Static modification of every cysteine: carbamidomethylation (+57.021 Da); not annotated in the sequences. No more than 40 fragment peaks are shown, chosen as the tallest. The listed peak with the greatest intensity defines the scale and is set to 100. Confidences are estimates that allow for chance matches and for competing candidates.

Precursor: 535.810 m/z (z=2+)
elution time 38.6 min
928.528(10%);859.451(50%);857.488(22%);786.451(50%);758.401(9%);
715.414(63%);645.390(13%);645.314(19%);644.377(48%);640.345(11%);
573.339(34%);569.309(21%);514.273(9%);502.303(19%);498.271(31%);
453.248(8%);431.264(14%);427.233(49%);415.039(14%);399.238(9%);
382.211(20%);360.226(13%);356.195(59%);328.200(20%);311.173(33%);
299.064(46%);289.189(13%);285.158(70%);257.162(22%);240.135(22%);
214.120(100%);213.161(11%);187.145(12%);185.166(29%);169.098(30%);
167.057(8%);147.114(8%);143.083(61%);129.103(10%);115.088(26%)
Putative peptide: AAAAAAAARQAK 99%
Molecular formula: C44H79N17O14
Calculated monoisotopic mass: 1069.5992 Da
Observed mass: 1069.605 Da
Assignments: 115.088 -> a2 | 129.103 -> y1-H2O | 143.083 -> b2 | 147.114 -> y1 | 214.120 -> b3 | 257.162 -> a4 | 285.158 -> b4 | 328.200 -> y3-H2O | 356.195 -> b5 | 399.238 -> a6 | 427.233 -> b6 | 498.271 -> b7 | 569.309 -> b8 | 715.414 -> y7 | 786.451 -> y8 | 857.488 -> y9 | 928.528 -> y10

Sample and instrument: The biological material was derived from Homo sapiens. MS/MS fragmentation: HCD.